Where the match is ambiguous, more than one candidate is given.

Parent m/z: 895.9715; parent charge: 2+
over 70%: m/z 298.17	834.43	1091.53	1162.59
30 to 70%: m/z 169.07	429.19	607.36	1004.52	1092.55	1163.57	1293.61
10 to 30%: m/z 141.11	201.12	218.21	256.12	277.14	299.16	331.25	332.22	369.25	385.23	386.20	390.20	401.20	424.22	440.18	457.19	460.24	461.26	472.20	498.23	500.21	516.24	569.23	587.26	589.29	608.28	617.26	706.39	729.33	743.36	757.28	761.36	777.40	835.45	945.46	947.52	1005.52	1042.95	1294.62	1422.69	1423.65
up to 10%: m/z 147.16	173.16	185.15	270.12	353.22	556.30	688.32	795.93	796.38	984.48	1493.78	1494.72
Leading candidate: ISPAEMASGLGAVFELAK (prob. 0.99)
Mass error: +0.0 ppm; Backbone bonds with an ion: 16 of 17; Protein's organism: Trichodesmium erythraeum; Precursor neutral mass: 1789.928 Da
Peak labels: 147.16 [y1]; 218.21 [y2]; 331.25 [y3]; 460.24 [y4]; 607.36 [y5]; 706.39 [y6]; 777.40 [y7]; 834.43 [y8]; 947.52 [y9]; 1004.52 [y10]; 1091.53 [y11]; 1162.59 [y12]; 1293.61 [y13]; 1422.69 [y14]; 1493.78 [y15]; 795.93 [y16++]; 201.12 [b2]; 298.17 [b3]; 369.25 [b4]; 498.23 [b5]; 589.29 [y5-H2O]; 688.32 [y6-H2O]; 173.16 [a2]; 270.12 [a3]; 608.28 [y5 isotope]; 835.45 [y8 isotope]; 1005.52 [y10 isotope]; 1092.55 [y11 isotope]; 1163.57 [y12 isotope]; 1294.62 [y13 isotope]; 1423.65 [y14 isotope]; 1494.72 [y15 isotope]

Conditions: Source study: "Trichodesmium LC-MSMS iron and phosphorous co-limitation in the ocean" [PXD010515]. The specimen is from Trichodesmium erythraeum IMS101. Sample details: strain: IMS101. Digestion enzyme: trypsin. Run on Orbitrap Fusion. MS2 resolution: low (0.5 m/z tolerance).